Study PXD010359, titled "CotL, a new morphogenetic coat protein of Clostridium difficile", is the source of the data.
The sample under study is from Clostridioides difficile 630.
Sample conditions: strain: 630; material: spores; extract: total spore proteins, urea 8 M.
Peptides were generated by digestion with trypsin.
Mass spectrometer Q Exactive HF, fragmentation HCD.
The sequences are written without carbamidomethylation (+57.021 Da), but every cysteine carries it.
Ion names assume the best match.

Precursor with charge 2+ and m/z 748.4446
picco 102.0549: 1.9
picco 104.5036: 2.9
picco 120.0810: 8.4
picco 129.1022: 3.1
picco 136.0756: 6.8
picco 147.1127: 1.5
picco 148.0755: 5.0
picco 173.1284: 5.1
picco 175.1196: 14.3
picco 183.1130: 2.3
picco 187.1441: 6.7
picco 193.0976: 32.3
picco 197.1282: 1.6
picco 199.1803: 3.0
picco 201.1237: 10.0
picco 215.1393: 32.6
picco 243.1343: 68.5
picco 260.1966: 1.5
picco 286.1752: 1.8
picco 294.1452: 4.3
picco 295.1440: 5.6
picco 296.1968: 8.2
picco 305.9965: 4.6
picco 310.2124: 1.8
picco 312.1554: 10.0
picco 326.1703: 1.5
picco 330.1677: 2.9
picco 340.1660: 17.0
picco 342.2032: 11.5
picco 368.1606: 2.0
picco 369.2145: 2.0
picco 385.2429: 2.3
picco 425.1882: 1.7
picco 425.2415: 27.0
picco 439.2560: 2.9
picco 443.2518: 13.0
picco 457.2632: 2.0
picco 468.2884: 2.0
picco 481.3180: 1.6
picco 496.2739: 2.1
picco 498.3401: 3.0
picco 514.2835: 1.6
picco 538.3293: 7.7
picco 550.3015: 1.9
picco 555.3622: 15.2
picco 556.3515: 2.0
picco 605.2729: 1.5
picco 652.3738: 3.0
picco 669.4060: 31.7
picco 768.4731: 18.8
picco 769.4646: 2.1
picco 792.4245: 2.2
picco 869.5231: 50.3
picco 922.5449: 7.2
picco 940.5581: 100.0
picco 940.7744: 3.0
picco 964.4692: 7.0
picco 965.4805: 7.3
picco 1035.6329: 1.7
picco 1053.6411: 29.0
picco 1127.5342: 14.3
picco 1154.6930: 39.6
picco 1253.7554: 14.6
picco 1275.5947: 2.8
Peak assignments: 175.1196 is y1 +R, 498.3401 is y4 +PII, 555.3622 is y5 +G, 669.4060 is y6 +N, 768.4731 is y7 +V, 869.5231 is y8 +T, 940.5581 is y9 +A, 1053.6411 is y10 +I, 1154.6930 is y11 +T, 1253.7554 is y12 +V, 243.1343 is b2 +IE, 342.2032 is b3 +V, 443.2518 is b4 +T, 481.3180 is y4-17, 652.3738 is y6-17, 922.5449 is y9-18, 1035.6329 is y10-18, 425.2415 is b4-18, 538.3293 is b5-18, 215.1393 is a2, 173.1284 is internal-VT-28, 183.1130 is internal-VT-18, 201.1237 is internal-VT, 286.1752 is internal-TIA, 312.1554 is internal-EVT-18, 330.1677 is internal-EVT, 385.2429 is internal-VTIA, 102.0549 is imm(E)
Top hit: IEVTIATVNGPIIR (0.99)
PTMs: none | Monoisotopic mass: 1494.8770 Da | Matched intensity: 75% | Backbone bonds with an ion: 10 of 13 | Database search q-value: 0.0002